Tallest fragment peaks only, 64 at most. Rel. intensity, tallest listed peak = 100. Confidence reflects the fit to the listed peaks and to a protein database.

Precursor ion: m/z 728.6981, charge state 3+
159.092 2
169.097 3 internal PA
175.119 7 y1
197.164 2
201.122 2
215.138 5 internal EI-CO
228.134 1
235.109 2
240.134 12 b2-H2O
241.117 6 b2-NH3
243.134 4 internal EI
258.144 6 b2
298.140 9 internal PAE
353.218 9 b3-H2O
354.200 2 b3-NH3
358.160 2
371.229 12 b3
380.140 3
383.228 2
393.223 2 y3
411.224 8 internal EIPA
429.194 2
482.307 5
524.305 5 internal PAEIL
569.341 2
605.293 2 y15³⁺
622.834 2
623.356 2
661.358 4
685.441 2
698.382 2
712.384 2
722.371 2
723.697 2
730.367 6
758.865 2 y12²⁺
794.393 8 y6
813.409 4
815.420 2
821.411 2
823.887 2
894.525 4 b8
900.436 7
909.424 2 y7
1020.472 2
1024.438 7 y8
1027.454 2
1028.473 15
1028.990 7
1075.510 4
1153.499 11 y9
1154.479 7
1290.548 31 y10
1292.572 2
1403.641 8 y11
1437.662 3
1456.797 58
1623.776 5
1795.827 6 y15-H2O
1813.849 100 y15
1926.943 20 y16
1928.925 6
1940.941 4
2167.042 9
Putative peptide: KEIPAEILHEDDQC(cam)LAFR
Conf.: 0.99
Modified residues: carbamidomethylation on C14 | Formula: C95H150N26O31S | Cleavages seen: 11 of 17 | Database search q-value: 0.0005 | Species: Nematostella vectensis | Order not shown by the fragments: K1-E2, P4-E6, Q13-L15, A16-F17

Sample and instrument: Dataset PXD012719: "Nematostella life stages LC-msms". Material from Nematostella vectensis was analysed. Enzymatic digestion was performed using trypsin. The experiment used Q Exactive as its mass spectrometer. Where isotope peaks gave a fragment's charge, it was converted to its singly charged m/z.